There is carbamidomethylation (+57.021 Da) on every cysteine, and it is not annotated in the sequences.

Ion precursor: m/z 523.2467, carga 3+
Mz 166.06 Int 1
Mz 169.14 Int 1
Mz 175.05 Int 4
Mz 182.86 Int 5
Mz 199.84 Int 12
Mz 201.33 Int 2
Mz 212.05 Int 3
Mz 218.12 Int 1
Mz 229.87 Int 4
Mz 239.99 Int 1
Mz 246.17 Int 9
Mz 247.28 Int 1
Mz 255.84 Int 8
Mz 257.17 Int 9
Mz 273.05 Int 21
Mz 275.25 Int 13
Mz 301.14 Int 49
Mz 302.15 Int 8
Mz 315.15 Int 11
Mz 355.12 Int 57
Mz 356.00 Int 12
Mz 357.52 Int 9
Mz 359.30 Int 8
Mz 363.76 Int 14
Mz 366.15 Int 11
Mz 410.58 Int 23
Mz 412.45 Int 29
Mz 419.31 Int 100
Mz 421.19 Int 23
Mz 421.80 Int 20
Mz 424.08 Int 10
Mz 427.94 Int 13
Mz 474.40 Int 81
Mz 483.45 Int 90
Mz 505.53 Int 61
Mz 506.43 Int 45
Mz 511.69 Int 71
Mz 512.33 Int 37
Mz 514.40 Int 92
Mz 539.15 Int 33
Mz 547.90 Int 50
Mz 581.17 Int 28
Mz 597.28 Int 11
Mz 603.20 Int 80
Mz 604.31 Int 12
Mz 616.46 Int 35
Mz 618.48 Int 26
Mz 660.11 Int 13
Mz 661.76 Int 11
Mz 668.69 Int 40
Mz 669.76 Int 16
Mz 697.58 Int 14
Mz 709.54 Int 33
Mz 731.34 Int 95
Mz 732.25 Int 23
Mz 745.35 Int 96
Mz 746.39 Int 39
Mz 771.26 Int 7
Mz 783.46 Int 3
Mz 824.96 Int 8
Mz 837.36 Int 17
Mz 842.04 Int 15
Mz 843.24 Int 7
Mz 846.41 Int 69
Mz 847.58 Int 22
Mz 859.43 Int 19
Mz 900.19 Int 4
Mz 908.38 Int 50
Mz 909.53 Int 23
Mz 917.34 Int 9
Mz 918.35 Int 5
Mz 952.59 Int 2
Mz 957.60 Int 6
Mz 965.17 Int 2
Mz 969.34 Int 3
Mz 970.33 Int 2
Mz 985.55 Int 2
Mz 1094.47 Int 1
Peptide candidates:
1. HHYE(me)QQQEDLAR	highly likely, 85%
Precursor mass error: +0.5 ppm; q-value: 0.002; Precursor neutral mass: 1566.718 Da; Order not shown by the fragments: Y3-E4
Marked peaks: 175.05 y1 | 246.17 y2 | 359.30 y3 | 474.40 y4 | 603.20 y5 | 731.34 y6 | 366.15 y6(2+) | 859.43 y7 | 275.25 b2 | 581.17 b4 | 355.12 b5(2+) | 837.36 b6 | 419.31 b6(2+) | 483.45 b7(2+) | 1094.47 b8 | 547.90 b8(2+) | 661.76 b10(2+) | 697.58 b11(2+) | 257.17 b2-H2O | 604.31 y5 M+1 | 732.25 y6 M+1

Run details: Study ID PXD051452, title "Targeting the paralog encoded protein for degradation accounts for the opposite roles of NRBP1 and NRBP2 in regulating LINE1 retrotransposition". Species: Homo sapiens. Conditions of this sample: strain: MCF-7; material: cells; extract: immunoprecipitate, in-gel trypsin digest. The protease used was trypsin. Fragment tolerance: 0.5 m/z.